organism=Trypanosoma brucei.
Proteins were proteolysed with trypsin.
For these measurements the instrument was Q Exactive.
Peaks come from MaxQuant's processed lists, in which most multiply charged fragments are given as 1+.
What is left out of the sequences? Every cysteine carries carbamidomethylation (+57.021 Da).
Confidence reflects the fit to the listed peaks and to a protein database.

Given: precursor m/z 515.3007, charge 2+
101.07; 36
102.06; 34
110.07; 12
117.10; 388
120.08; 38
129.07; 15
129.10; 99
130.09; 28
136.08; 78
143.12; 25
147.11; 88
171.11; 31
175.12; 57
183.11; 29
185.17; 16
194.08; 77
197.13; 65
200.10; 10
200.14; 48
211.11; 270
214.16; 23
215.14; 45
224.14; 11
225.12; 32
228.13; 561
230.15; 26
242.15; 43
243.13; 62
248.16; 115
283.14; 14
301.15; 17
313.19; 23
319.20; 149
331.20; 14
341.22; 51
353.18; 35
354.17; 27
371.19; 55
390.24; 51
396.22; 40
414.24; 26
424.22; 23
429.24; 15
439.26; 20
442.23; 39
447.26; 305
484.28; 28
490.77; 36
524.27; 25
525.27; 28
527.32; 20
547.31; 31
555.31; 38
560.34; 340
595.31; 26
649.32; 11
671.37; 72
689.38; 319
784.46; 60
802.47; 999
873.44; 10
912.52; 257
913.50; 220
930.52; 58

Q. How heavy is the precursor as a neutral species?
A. Neutral mass: 1028.587 Da; formula: (m/z − 1.00728) × 2.

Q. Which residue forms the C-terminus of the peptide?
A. Residue: lysine (K).

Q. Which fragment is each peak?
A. y1+ +K at 147.11; y2+ +T at 248.16; y3+ +A at 319.20; y4+ +A at 390.24; y5+ +G at 447.26; y6+ +L at 560.34; y7+ +E at 689.38; y8+ +L at 802.47; y9+ +Q at 930.52; b2+ +VQ at 228.13; b3+ +L at 341.22; y1-H2O+ at 129.10; y1-NH3+ at 130.09; y2-H2O+ at 230.15; y5-H2O+ at 429.24; y7-H2O+ at 671.37; y8-H2O+ at 784.46; y9-H2O+ at 912.52; y9-NH3+ at 913.50; b2-NH3+ at 211.11; a2+ at 200.14; int(GA) at 129.07; int(LG-CO) at 143.12; int(LG) at 171.11; int(GAA) at 200.10; int(QL-CO) at 214.16; int(LE-CO) at 215.14; int(LE-H2O) at 225.12; int(QL) at 242.15; int(LE) at 243.13; int(GAAT) at 301.15; int(LGAA) at 313.19; int(QLE-H2O) at 353.18; int(QLE) at 371.19; int(QLEL) at 484.28; imm(Q) at 101.07; imm(E) at 102.06

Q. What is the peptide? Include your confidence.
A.
1) VQLELGAATK - 99%

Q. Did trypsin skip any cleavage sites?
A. There are none.

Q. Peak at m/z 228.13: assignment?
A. At m/z 228.13: b2+, corresponding to the first 2 residues (VQ), charge 1+.

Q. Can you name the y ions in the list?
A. y1, y2, y3, y4, y5, y6, y7, y8 and y9.

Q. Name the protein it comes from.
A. Sodium stibogluconate resistance protein (Tb07.27E10.660, Q57ZF5), residues 440 to 449.